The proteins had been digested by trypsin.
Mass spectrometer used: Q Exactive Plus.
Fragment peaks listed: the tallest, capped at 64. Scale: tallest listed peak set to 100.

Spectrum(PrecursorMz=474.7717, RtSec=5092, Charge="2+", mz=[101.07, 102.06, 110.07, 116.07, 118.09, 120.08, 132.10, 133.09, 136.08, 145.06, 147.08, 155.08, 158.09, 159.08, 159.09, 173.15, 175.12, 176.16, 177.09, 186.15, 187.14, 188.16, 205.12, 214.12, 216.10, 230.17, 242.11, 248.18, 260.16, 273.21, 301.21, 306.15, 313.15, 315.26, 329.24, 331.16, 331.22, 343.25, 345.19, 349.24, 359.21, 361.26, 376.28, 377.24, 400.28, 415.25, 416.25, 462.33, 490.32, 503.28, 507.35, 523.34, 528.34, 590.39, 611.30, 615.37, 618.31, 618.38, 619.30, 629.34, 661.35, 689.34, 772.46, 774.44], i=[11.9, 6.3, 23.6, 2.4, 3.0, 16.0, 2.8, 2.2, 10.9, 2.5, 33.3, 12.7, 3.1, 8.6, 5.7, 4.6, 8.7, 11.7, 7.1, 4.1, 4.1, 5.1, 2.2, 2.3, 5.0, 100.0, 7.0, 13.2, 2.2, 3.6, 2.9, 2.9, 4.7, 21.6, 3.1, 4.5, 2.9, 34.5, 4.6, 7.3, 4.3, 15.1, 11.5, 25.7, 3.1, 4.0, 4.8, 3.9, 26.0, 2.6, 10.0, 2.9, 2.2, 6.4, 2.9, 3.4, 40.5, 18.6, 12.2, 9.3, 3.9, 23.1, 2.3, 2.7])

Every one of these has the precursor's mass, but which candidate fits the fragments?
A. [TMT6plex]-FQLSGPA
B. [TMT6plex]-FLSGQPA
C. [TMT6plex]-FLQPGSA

It's C: [TMT6plex]-FLQPGSA.

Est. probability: 0.85
Peaks accounted for: 177.09 is y(2); 331.16 is y(4); 377.24 is b(1); 490.32 is b(2); 618.38 is b(3); 159.08 is y(2)-H2O; 216.10 is y(3)-H2O; 313.15 is y(4)-H2O; 349.24 is a(1); 462.33 is a(2); 590.39 is a(3); 242.11 is int PGS; 101.07 is Imm-Q; 120.08 is Imm-F; 230.17 is cleaved tag